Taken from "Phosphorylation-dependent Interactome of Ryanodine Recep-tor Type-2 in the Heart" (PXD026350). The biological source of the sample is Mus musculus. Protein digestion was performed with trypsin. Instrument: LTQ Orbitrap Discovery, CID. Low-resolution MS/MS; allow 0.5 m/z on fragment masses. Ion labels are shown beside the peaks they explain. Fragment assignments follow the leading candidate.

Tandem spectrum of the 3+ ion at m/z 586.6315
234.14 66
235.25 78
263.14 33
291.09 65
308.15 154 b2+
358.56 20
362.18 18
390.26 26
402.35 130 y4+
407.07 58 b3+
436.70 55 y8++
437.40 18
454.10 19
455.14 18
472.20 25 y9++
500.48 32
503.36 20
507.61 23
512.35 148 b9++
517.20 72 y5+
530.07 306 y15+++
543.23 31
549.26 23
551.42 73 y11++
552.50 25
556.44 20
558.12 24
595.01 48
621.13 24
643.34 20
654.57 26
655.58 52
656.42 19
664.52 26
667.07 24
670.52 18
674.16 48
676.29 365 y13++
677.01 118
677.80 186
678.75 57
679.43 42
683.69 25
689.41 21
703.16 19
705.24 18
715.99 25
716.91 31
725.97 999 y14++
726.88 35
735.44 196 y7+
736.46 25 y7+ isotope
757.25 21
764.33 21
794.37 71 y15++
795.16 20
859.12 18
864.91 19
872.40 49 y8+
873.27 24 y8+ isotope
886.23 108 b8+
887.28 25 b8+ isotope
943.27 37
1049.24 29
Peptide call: [Carbamidomethyl]-LHVYSSAAHFADVAGR
Confidence: fair
Other candidates: LH[Carbamidomethyl]VYSSAAHFADVAGR - speculative
Precursor neutral mass: 1756.873 Da